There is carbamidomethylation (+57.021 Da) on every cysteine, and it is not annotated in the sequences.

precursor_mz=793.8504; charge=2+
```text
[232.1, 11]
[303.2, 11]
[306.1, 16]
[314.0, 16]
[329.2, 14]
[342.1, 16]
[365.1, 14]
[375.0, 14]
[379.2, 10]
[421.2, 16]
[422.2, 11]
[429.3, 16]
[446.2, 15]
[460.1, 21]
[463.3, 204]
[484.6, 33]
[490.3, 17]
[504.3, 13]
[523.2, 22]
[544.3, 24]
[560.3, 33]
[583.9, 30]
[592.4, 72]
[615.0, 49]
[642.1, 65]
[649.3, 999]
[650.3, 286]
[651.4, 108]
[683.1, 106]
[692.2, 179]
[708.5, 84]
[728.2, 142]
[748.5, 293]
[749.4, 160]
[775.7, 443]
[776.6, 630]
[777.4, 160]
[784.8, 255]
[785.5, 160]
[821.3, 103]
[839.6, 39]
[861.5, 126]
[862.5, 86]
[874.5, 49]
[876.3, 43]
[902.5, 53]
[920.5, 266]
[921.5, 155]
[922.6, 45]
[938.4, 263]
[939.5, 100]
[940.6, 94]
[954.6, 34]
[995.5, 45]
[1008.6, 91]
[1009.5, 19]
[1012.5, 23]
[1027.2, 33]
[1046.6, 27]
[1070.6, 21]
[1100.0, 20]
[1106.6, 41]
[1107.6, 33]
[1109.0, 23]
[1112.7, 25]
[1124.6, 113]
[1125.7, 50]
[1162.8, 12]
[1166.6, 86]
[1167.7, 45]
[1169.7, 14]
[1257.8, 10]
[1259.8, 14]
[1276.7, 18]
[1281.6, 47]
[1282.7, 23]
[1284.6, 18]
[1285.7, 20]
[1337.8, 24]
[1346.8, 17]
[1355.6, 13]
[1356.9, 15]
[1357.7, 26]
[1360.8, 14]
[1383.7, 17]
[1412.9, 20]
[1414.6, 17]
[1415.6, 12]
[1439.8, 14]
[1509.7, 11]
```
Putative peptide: GFTDGTM[+15.9949]LVGECAGR (confidence 99%)
Mods: oxidation on M7 | Elemental formula: C64H103N19O24S2 | Precursor error: -0.1 ppm | Explained intensity: 61% | Cleavages seen: 12 of 14 | Precursor neutral mass: 1585.686 Da
Labelled peaks:
mz,ion
463.3,y(4)
583.9,y(11)^2+
592.4,y(5)
649.3,y(6)
650.3,y(6) iso1
683.1,y(13)-H2O^2+
692.2,y(13)^2+
708.5,b(7)-H2O
748.5,y(7)
749.4,y(7) iso1
784.8,precursor-H2O^2+
821.3,b(8)-H2O
839.6,b(8)
861.5,y(8)
862.5,y(8) iso1
920.5,b(9)-H2O
921.5,b(9)-H2O iso1
938.4,b(9)
939.5,b(9) iso1
995.5,b(10)
1008.6,y(9)
1009.5,y(9) iso1
1106.6,b(11)-H2O
1107.6,b(11)-H2O iso1
1124.6,b(11)
1125.7,b(11) iso1
1166.6,y(11)
1167.7,y(11) iso1
1281.6,y(12)
1282.7,y(12) iso1
1284.6,b(12)
1337.8,b(13)-H2O
1355.6,b(13)
1412.9,b(14)

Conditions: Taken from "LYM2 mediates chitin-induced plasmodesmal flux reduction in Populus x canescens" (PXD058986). Organism of origin: Populus tremula x Populus alba. The study asks whether poplar LYM2 paralogs and PcLYM2-2 splice variants are made as proteins and bind chitin. Leaf protein extracts of soil-grown grey poplar were enriched on chitin magnetic beads, and the pull-downs were separated by SDS-PAGE, digested in-gel and analysed by LC-MS/MS; there is no control group. The proteins underwent trypsin digestion. The measurements were made on LTQ Orbitrap Velos. Fragments were measured at unit resolution, so match them within 0.5 m/z.